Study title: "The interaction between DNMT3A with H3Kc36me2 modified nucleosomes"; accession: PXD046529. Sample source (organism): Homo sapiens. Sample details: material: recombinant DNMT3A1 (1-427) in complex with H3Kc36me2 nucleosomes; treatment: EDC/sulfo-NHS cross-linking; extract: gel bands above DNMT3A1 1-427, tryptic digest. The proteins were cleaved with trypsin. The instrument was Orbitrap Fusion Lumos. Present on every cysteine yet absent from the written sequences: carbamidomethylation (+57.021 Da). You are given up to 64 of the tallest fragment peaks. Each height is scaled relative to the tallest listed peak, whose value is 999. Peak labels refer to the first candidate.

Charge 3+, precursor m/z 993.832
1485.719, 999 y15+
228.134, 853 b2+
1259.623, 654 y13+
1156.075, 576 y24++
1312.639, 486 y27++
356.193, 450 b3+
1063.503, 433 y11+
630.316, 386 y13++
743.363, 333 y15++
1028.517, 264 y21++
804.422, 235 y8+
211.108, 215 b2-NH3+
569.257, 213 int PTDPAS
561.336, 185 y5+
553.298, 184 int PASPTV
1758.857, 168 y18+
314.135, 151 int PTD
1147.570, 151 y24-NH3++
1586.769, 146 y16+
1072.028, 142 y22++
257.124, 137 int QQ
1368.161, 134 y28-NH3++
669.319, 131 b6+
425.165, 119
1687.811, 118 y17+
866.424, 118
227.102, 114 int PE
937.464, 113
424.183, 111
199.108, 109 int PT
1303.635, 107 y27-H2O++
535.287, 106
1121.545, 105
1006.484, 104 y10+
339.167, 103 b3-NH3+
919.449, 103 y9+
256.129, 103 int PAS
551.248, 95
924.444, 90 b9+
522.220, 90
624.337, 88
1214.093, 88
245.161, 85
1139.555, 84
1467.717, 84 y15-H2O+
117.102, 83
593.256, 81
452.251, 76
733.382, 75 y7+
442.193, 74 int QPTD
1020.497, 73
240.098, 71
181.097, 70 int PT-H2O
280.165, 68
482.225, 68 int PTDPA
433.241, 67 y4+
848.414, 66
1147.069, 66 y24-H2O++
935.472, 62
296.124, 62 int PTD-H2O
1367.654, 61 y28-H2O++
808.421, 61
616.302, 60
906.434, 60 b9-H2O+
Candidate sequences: {"VQQPTDPASPTVATTPEPVGSDAGDKNATK": "fairly high"}
Modified residues: none
Chemical formula: C125H203N35O49
Theoretical neutral mass: 2978.4469 Da
Matched intensity: 83%
From protein: DNA (cytosine-5)-methyltransferase 3A (DNMT3A, Q9Y6K1)
Protein positions: 247-276
Species: Homo sapiens
Precursor neutral mass: 2978.474 Da
Peptide ends: one end was not made by the enzyme